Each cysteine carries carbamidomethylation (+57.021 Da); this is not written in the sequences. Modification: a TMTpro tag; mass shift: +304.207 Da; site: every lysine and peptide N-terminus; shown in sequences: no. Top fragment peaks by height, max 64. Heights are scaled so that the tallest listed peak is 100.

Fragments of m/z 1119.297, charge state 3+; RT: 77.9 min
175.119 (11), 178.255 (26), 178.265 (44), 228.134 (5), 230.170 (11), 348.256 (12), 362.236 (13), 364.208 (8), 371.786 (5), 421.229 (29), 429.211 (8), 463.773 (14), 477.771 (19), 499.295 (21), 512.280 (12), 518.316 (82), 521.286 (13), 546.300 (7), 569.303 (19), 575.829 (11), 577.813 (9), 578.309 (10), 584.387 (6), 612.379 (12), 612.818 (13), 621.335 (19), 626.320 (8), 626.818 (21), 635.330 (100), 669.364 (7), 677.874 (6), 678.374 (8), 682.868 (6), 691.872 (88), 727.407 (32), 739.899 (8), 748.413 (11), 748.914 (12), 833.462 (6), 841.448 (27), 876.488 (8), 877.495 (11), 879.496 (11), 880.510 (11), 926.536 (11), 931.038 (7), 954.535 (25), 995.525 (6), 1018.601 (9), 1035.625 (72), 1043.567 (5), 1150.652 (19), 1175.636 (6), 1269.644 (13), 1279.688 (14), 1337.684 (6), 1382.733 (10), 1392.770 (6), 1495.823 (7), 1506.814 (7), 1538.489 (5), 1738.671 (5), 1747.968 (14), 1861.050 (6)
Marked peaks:
175.119: y1
546.300: y5
1035.625: y7
518.316: y7++
1150.652: y8
575.829: y8++
1279.688: y9
1392.770: y10
1506.814: y11
1747.968: y14
1861.050: y15
362.236: b1
499.295: b2
612.379: b3
727.407: b4
364.208: b4++
841.448: b5
421.229: b5++
954.535: b6
477.771: b6++
521.286: b7++
578.309: b8++
1269.644: b9
635.330: b9++
1382.733: b10
691.872: b10++
1495.823: b11
748.413: b11++
833.462: b13++
1018.601: y7-NH3
512.280: b7-H2O++
569.303: b8-H2O++
626.320: b9-H2O++
626.818: b9-NH3++
682.868: b10-H2O++
739.899: b11-NH3++
584.387: a3
926.536: a6
228.134: internal-NI
429.211: internal-NISN
748.914: b11++ isotope
Best candidate: GHLDNISNNLLIGAINIEN[Deamidated]GKANSVR
ID confidence: confident
Modified residues: deamidation on N19
Bond coverage: 20 of 25
Protein's organism: Mus musculus
Measured neutral mass: 3354.869 Da
Residues whose order the peaks leave open: A14-I15, G20-K21, A22-V25

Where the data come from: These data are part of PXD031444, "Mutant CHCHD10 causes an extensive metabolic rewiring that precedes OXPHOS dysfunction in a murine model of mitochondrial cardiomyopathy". This one is from Mus musculus. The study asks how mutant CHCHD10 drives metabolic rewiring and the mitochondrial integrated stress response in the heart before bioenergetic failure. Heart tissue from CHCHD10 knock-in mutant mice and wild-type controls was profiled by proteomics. Conditions of this sample: material: heart. Peptides were produced with trypsin as the protease. Acquisition: HCD on Orbitrap Fusion Lumos.